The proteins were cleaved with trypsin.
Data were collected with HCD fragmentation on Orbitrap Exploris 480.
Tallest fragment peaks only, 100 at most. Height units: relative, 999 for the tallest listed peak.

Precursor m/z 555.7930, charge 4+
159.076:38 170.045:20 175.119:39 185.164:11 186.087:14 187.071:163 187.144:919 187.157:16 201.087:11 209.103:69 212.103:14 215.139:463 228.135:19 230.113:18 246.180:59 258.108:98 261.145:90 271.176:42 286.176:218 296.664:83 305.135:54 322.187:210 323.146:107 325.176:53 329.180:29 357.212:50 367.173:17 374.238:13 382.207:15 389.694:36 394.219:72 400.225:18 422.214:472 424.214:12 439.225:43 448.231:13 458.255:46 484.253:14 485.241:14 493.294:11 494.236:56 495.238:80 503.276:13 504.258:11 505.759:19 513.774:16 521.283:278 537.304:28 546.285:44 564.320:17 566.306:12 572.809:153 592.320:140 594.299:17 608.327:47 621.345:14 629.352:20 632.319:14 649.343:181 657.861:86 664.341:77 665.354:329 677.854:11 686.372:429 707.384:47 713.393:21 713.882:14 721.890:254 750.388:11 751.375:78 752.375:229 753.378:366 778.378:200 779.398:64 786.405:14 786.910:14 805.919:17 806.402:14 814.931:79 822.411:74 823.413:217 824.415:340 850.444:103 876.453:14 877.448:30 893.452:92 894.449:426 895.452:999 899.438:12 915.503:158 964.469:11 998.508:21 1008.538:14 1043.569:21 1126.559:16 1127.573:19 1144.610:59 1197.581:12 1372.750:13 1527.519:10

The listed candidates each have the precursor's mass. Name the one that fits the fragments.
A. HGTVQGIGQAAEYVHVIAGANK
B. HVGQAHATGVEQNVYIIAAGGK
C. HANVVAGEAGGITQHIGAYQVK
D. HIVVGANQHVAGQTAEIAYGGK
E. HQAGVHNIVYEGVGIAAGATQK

Answer: C
A count of matched b and y ions gives 2 for A, 1 for B, 28 for C, 3 for D and 2 for E.

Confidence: very strong, 99%
Peak assignments:
m/z 186.087: AGG internal
m/z 209.103: b2
m/z 228.135: VAG internal
m/z 246.180: y2
m/z 258.108: AGE internal
m/z 261.145: b5++
m/z 296.664: b6++
m/z 305.135: b3-H2O
m/z 323.146: b3
m/z 325.176: b7++
m/z 329.180: GGIT internal
m/z 357.212: y3-NH3
m/z 367.173: TQH internal
m/z 374.238: y3
m/z 382.207: y10+++
m/z 389.694: b8++
m/z 394.219: a4
m/z 422.214: b4
m/z 458.255: y8++
m/z 503.276: b5-H2O
m/z 504.258: b5-NH3
m/z 513.774: y9-NH3++
m/z 521.283: b5
m/z 537.304: y4
m/z 572.809: y10++
m/z 592.320: b6
m/z 621.345: a7
m/z 629.352: y11++
m/z 632.319: b7-NH3
m/z 649.343: b7
m/z 657.861: y12++
m/z 665.354: y6
m/z 677.854: y13-NH3++
m/z 686.372: y13++
m/z 721.890: y14++
m/z 750.388: a8
m/z 778.378: b8
m/z 786.405: y15++
m/z 786.910: y15++ 13C
m/z 805.919: y16-H2O++
m/z 806.402: y16-NH3++
m/z 814.931: y16++
m/z 850.444: y17++
m/z 915.503: y8
m/z 1043.569: y9
m/z 1127.573: y10-NH3
m/z 1144.610: y10
Probable co-eluting peptide: TLAASGIGDFR [z=2] - y1 175.119, b2 215.139, b3 286.176, y2 322.187, y4 494.236, y6 664.341, y7 751.375, y8 822.411, y9 893.452